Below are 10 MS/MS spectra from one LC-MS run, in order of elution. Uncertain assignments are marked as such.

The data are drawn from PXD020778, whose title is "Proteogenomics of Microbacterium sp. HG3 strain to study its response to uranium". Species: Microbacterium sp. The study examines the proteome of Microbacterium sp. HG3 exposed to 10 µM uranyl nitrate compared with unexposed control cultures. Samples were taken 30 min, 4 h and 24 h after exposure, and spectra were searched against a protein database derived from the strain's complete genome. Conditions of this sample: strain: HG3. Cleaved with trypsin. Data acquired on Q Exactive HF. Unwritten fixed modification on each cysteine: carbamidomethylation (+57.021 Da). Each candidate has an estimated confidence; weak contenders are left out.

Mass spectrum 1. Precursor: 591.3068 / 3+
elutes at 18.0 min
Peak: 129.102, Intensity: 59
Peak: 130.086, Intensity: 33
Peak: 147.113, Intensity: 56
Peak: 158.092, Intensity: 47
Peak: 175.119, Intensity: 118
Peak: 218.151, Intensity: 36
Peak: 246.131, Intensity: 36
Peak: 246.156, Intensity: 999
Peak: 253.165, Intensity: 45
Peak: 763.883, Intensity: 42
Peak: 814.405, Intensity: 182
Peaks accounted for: {"175.119": "y1", "246.156": "y2", "814.405": "b8", "763.883": "b15^2", "158.092": "y1-NH3", "253.165": "b2-NH3"}
Peptide matches:
1. LRASAEADAIRAEGDAR	60%
2. something else	40%

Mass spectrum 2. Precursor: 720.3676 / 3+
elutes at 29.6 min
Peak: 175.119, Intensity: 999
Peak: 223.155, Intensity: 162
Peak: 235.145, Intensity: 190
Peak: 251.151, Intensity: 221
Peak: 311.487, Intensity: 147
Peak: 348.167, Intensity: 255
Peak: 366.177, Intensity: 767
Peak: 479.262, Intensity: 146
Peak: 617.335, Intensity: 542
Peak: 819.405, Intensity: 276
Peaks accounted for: {"175.119": "y1", "617.335": "y5", "819.405": "y7", "366.177": "b3", "479.262": "b4", "348.167": "b3-H2O", "223.155": "internal-HL-CO", "251.151": "internal-HL"}
Peptide matches:
1. LDHLADRTFGTLSDGEQKR	90%
Modified residues: none
Order not shown by the fragments: L1-H3, A5-L12, S13-D14, G15-K18

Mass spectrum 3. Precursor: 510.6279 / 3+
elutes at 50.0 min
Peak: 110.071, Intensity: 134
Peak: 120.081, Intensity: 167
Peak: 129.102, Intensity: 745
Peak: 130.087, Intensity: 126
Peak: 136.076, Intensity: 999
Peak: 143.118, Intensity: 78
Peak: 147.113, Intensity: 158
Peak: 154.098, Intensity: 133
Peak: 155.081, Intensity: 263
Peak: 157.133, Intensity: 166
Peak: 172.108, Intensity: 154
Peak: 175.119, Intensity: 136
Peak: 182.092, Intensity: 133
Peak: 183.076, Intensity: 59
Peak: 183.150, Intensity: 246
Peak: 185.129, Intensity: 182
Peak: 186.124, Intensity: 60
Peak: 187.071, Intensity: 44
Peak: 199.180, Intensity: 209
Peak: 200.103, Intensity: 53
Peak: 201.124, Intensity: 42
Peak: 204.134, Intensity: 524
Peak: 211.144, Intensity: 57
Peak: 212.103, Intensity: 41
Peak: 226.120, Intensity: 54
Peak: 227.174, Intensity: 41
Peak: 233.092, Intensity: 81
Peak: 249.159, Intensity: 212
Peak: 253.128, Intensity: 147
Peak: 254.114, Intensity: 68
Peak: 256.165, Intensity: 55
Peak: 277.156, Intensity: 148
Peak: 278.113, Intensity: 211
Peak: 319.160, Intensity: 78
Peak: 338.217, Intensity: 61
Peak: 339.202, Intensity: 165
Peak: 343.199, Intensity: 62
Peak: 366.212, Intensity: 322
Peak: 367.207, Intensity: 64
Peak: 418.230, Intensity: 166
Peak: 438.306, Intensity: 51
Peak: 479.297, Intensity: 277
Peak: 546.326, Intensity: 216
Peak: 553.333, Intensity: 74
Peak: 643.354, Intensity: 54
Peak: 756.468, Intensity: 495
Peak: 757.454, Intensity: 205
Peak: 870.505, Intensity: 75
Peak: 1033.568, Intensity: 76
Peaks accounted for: {"147.113": "y1", "204.134": "y2", "319.160": "y3", "418.230": "y4", "546.326": "y5", "756.468": "y7", "870.505": "y8", "1033.568": "y9", "200.103": "b2", "129.102": "y1-H2O", "130.087": "y1-NH3", "186.124": "y2-H2O", "182.092": "b2-H2O", "183.076": "b2-NH3", "253.128": "b3-H2O", "254.114": "b3-NH3", "366.212": "b4-H2O", "479.297": "b5-H2O", "172.108": "a2", "157.133": "internal-AL-CO", "183.150": "internal-PI-CO", "185.129": "internal-AL", "199.180": "internal-LI-CO", "211.144": "internal-PI", "212.103": "internal-NP", "227.174": "internal-LI", "249.159": "internal-IY-CO", "256.165": "internal-AAL", "277.156": "internal-IY", "278.113": "internal-YN", "343.199": "internal-KVD", "438.306": "internal-PIKV", "553.333": "internal-PIKVD", "136.076": "imm(Y)"}
Peptide matches:
1. QAALIYNPIKVDGK	99%
Modified residues: none
Order not shown by the fragments: Q1-A2, A3-I5, P8-I9

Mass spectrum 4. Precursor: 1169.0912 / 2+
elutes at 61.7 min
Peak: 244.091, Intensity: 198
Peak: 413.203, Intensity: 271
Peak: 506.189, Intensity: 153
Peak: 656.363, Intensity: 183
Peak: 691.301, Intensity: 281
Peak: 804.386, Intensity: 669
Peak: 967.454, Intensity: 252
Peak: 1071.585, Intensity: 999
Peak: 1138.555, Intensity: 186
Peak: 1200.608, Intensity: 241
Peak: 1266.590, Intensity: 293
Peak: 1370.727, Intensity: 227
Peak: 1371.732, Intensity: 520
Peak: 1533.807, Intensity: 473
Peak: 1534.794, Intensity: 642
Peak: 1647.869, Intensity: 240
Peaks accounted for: {"1071.585": "y11", "1200.608": "y12", "1370.727": "y14", "1533.807": "y15", "244.091": "b3", "506.189": "b5", "691.301": "b7", "804.386": "b8", "967.454": "b9", "1266.590": "b12"}
Peptide matches:
1. GGEFDGKIYGIEPGAGLTAQTQK	90%
Modified residues: none
Order not shown by the fragments: G1-E3, F4-D5, G6-K7, G10-I11, P13-K23

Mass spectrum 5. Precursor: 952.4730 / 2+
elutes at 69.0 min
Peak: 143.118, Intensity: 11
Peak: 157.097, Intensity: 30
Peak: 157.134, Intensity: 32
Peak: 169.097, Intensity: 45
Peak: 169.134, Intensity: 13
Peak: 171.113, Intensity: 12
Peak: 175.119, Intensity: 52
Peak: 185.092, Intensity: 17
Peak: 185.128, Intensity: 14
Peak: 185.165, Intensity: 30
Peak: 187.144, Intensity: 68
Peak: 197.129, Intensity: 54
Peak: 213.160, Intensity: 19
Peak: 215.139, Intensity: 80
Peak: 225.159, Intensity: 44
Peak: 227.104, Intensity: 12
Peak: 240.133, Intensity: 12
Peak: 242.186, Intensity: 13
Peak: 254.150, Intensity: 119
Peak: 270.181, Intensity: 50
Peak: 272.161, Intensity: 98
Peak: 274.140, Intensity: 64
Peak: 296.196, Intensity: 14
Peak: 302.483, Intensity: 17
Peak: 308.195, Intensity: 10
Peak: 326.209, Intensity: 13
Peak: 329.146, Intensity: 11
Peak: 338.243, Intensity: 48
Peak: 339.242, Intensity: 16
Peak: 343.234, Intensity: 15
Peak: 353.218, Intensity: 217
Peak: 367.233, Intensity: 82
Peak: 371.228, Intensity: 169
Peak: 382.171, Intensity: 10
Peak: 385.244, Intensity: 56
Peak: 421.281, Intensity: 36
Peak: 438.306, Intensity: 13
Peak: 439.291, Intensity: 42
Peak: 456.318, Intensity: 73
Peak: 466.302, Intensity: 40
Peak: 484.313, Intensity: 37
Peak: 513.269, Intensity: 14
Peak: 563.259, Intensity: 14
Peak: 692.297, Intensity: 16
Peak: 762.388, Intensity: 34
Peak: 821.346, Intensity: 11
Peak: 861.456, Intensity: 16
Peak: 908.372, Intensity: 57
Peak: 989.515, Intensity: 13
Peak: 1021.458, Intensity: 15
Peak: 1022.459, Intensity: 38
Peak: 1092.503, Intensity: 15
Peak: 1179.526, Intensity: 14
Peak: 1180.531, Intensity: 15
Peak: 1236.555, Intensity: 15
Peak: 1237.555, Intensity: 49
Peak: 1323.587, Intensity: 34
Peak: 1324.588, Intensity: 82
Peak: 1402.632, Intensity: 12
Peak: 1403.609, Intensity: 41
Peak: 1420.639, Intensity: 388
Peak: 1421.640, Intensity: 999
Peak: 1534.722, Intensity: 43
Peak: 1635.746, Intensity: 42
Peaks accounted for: {"175.119": "y1", "563.259": "y4", "692.297": "y5", "821.346": "y6", "908.372": "y7", "1021.458": "y8", "1092.503": "y9", "1179.526": "y10", "1236.555": "y11", "1323.587": "y12", "1420.639": "y13", "157.097": "b2", "270.181": "b3", "371.228": "b4", "484.313": "b5", "1402.632": "y13-H2O", "1403.609": "y13-NH3", "353.218": "b4-H2O", "466.302": "b5-H2O", "242.186": "a3", "343.234": "a4", "456.318": "a5", "254.150": "internal-GIT-H2O", "272.161": "internal-GIT", "329.146": "internal-PSGS", "385.244": "internal-GITL", "513.269": "internal-PSGSAL", "1180.531": "y10 iso1"}
Peptide matches:
1. VGITLPSGSALSEEQMER	99%
Modified residues: none
Order not shown by the fragments: V1-G2, Q15-E17

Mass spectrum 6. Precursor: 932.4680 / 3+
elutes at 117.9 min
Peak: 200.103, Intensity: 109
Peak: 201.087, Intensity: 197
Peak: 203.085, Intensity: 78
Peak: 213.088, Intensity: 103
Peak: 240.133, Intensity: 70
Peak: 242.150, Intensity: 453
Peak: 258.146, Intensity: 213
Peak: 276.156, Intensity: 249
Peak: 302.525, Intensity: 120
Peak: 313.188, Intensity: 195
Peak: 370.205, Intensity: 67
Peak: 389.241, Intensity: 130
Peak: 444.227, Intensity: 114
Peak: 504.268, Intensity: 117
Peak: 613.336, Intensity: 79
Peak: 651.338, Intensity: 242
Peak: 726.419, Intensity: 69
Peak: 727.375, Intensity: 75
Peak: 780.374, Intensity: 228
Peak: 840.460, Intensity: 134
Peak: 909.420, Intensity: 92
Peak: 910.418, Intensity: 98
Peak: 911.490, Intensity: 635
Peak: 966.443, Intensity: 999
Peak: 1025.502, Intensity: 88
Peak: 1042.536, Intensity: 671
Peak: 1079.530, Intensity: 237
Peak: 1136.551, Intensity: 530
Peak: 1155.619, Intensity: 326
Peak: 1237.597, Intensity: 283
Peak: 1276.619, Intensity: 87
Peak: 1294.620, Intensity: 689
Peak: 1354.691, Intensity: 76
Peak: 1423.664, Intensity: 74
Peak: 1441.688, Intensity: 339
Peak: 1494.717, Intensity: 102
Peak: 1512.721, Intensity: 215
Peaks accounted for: {"276.156": "y2", "389.241": "y3", "504.268": "y4", "651.338": "y5", "780.374": "y6", "909.420": "y7", "966.443": "y8", "1079.530": "y9", "1136.551": "y10", "1237.597": "y11", "1294.620": "y12", "1441.688": "y13", "1512.721": "y14", "242.150": "b3", "613.336": "b6", "840.460": "b8", "911.490": "b9", "1042.536": "b10", "1155.619": "b11", "258.146": "y2-H2O", "1276.619": "y12-H2O", "1423.664": "y13-H2O", "1494.717": "y14-H2O", "1025.502": "b10-NH3", "200.103": "internal-QA", "203.085": "internal-AM", "313.188": "internal-IQA", "444.227": "internal-QAMI", "910.418": "y7 iso1"}
Peptide matches:
1. ALGNKEVQAMIQAFGTGIGEEFDIEK	99%
Modified residues: none
Order not shown by the fragments: A1-G3, N4-E6, V7-Q8, E25-K26

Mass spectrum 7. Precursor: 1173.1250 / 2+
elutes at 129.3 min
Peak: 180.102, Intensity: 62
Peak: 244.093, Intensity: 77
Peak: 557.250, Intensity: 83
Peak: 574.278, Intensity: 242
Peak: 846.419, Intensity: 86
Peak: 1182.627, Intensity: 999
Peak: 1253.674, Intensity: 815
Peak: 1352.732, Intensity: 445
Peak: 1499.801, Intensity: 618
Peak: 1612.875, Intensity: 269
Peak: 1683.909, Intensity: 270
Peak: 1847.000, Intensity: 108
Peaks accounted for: {"574.278": "y5", "1182.627": "y11", "1253.674": "y12", "1352.732": "y13", "1499.801": "y14", "1612.875": "y15", "1683.909": "y16", "1847.000": "y17", "244.093": "b3", "846.419": "b9", "557.250": "y5-NH3"}
Peptide matches:
1. GADVGVYALFVAPVVEALPAACR	90%
Modified residues: only the fixed ones
Order not shown by the fragments: G1-D3, V4-V6, P13-L18, P19-R23

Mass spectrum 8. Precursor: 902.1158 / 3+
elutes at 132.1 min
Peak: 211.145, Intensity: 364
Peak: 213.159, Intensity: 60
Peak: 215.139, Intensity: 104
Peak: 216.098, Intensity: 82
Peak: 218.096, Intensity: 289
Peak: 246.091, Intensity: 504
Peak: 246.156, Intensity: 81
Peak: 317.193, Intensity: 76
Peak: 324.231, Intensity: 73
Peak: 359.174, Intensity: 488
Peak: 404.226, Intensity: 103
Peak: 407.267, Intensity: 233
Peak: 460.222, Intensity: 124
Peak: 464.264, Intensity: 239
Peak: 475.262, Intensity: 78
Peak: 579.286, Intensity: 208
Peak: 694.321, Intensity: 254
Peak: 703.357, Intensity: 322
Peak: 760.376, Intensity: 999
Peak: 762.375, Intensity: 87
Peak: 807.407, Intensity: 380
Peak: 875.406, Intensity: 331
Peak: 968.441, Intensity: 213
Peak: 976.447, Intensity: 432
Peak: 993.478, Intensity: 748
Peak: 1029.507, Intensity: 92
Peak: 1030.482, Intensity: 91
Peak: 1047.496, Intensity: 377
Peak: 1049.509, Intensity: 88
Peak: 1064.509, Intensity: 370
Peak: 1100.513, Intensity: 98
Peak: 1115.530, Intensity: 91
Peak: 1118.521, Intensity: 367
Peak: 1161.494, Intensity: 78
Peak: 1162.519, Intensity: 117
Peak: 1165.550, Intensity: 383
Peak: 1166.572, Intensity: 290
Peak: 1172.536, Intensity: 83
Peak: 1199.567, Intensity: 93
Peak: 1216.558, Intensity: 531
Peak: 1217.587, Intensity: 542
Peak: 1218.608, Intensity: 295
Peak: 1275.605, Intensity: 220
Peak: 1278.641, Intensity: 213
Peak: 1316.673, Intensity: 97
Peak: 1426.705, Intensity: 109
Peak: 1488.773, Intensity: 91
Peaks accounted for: {"246.156": "y2", "317.193": "y3", "464.264": "y4", "579.286": "y5", "694.321": "y6", "807.407": "y7", "993.478": "y8", "1064.509": "y9", "1165.550": "y10", "1278.641": "y11", "1488.773": "y13", "968.441": "b10", "1115.530": "b11", "1216.558": "b12", "1426.705": "b14", "976.447": "y8-NH3", "1047.496": "y9-NH3", "211.145": "internal-PL", "215.139": "internal-LT", "216.098": "internal-GGT"}
Peptide matches:
1. DGGTTPRDPAFTPLLTAWLDDFAAR	99%
Modified residues: none
Order not shown by the fragments: D1-A10, P13-L14, A24-R25
Likely also present: NMITGAAQMDGAILVVAATDGPMAQTR, charge 3, m/z 901.78; its peaks: b2 246.091, b3 359.174, y3 404.226, b4 460.222, y4 475.262, y6 703.357, y7 760.376, y8 875.406, y11 1118.521, b12 1161.494, y12 1217.587

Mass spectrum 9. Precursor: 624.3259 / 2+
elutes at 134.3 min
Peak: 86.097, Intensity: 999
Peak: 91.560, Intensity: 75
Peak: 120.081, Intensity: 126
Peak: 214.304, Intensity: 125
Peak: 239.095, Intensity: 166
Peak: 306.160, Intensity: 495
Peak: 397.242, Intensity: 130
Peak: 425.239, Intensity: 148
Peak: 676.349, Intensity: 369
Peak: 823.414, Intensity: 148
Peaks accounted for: {"306.160": "y2", "676.349": "y6", "823.414": "y7", "425.239": "b4", "397.242": "a4", "86.097": "imm(L/I)", "120.081": "imm(F)"}
Peptide matches:
1. (pyro)-QSILFAIADMR	90%
Modified residues: cyclisation to pyroglutamate on the N-terminus
Order not shown by the fragments: Q1-L4, A6-D9, M10-R11

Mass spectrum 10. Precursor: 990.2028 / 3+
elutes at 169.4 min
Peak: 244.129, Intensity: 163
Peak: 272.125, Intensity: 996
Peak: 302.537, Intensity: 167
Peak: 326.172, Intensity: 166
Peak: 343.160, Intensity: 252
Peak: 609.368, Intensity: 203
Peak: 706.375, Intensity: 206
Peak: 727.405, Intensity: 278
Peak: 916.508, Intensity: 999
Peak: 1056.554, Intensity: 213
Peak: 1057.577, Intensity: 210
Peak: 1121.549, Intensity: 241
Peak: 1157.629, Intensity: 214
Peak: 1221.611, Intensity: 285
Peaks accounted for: {"706.375": "y6", "916.508": "y8", "1221.611": "y11", "272.125": "b3", "727.405": "b8", "244.129": "a3", "326.172": "internal-PDL"}
Peptide matches:
1. DGVLAAVTPDLIAVLDLATGM(ox)PITTESLR	60%
2. something else	40%